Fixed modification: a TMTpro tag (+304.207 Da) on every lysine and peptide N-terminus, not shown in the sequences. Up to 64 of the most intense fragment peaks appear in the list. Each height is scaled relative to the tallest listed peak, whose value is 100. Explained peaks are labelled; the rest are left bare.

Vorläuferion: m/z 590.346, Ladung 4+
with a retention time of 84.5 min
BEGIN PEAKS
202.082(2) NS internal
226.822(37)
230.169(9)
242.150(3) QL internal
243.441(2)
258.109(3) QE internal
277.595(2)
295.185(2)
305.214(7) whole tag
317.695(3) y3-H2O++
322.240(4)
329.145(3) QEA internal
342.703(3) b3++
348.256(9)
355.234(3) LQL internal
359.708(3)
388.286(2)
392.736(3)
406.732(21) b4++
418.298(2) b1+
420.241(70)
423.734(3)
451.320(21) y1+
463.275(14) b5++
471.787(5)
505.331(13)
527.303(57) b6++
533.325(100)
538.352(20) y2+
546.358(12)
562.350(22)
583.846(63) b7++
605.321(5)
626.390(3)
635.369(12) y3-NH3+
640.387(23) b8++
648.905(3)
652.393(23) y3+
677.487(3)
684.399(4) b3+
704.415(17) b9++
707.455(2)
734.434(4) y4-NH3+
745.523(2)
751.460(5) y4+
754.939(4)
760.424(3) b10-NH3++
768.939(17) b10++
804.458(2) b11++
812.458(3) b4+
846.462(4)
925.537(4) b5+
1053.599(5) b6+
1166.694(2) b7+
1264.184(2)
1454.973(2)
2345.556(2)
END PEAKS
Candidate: LEHQLQLLQEAVNSK (high)
Modifications: only the fixed ones | Chemical formula: C92[13C]14H178N24[15N]4O31 | Monoisotopic mass: 2357.3564 Da | Explained intensity: 51% | Bonds covered: 13 of 14 | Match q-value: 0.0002 | Observed mass: 2357.355 Da | Residues whose order the peaks leave open: E2-H3

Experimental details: The protease used was trypsin. The mass spectrometer used for acquisition was Orbitrap Fusion Lumos.